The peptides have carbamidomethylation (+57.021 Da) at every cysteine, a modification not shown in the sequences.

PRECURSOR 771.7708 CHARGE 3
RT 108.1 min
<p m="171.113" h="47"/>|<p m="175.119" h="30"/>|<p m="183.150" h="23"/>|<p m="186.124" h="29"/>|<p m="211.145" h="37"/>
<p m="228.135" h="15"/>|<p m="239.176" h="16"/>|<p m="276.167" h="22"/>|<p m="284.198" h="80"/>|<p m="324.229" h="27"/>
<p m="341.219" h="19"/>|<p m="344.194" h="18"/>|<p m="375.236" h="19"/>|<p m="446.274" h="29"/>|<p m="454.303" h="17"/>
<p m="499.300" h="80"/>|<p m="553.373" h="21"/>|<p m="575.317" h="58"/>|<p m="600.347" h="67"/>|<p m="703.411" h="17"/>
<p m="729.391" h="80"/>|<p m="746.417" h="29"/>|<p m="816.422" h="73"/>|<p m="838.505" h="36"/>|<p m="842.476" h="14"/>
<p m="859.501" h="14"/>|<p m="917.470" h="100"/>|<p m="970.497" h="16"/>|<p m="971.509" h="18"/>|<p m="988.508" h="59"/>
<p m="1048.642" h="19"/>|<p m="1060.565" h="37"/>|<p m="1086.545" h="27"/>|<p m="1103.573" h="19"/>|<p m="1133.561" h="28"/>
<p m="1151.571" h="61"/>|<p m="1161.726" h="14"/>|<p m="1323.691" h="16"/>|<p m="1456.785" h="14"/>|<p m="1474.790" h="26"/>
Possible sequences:
#1 AVLLGVN[Deamidated]GIPLIYATSETPLNR at M+1 - 90%
PTMs: deamidation on N7 | Elemental formula: C105H174N26O32 | Theoretical neutral mass: 2311.2787 Da | Observed mass: 2312.291 Da (M+1 peak)
Fragment assignments:
- 175.119: y1+ +R
- 499.300: y4+ +PLN
- 600.347: y5+ +T
- 729.391: y6+ +E
- 816.422: y7+ +S
- 917.470: y8+ +T
- 988.508: y9+ +A
- 1151.571: y10+ +Y
- 1474.790: y13+ +PLI
- 171.113: b2+ +AV
- 284.198: b3+ +L
- 454.303: b5+ +LG
- 553.373: b6+ +V
- 838.505: b9+ +N[Deamidated]GI
- 1048.642: b11+ +PL
- 1161.726: b12+ +I
- 970.497: y9-H2O+
- 1133.561: y10-H2O+
- 1456.785: y13-H2O+
- 183.150: IP-CO internal
- 211.145: IP internal
- 228.135: LN internal
- 324.229: IPL internal
- 971.509: y9-H2O+ M+1

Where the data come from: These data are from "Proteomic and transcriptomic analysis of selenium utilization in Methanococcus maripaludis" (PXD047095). Sample source (organism): Methanococcus maripaludis. Sample conditions: strain: JJ (DSM 2067); genome: CP026606; material: cells; medium: McSe medium. Cleaved with trypsin. Tandem mass spectra were obtained on Q Exactive by means of HCD fragmentation.